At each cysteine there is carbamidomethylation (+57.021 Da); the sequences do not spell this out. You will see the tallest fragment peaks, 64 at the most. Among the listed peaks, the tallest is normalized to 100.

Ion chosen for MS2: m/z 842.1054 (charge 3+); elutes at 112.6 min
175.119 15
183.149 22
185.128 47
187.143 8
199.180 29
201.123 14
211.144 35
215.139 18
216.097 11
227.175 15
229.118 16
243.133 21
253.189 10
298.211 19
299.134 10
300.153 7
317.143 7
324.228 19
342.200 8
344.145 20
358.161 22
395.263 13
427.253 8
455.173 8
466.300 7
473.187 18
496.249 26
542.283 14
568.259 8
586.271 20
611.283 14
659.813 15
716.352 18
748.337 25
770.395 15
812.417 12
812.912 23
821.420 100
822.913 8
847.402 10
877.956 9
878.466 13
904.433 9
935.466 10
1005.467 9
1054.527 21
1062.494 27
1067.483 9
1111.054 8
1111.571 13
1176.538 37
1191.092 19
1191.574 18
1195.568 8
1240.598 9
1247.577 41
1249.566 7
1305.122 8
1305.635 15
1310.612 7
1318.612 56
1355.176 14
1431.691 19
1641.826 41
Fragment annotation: 175.12: y1+, 496.25: y4+, 611.28: y5+, 748.34: y6+, 847.40: y7+, 1005.47: y9+, 1062.49: y10+, 1176.54: y11+, 1247.58: y12+, 1318.61: y13+, 659.81: y13++, 1431.69: y14+, 716.35: y14++, 1641.83: y16+, 821.42: y16++, 877.96: y17++, 935.47: y18++, 185.13: b2+, 298.21: b3+, 427.25: b4+, 542.28: b5+, 770.40: b7+, 812.42: y16-H2O++, 812.91: y16-NH3++, 183.15: internal IP-CO, 199.18: internal LL-CO, 201.12: internal TV, 211.14: internal IP, 215.14: internal LE-CO, 216.10: internal GGT, 227.18: internal LL, 229.12: internal DL, 243.13: internal LE, 324.23: internal IPI, 342.20: internal LDI, 344.15: internal DLD, 358.16: internal LED, 395.26: internal PIIA, 466.30: internal PIIAA, 473.19: internal EDLD
Putative peptide: ALLEDLDIPIIAANGGTVHDTGYR
Probability correct: 99%
Alternative assignments: none
Modifications: none
Error: -1.0 ppm
Explained intensity: 77%
Cleavages seen: 18 of 23
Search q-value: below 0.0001
From protein: Hydrolase (BATR1942_15815, A0ABM5M208)
Protein's organism: Bacillus atrophaeus
Stretches of unproven order: A1-L2, P9-I10, G16-T17, T21-Y23

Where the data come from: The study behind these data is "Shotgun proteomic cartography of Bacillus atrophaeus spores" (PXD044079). Sample from Bacillus atrophaeus ATCC 9372. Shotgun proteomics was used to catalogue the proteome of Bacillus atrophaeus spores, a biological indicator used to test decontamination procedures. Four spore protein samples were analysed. Sample conditions: strain: ATCC 9372; material: spores; extract: SDS-PAGE single band, trypsin digest. Proteins were cut into peptides with trypsin. Spectra were acquired on Q Exactive HF.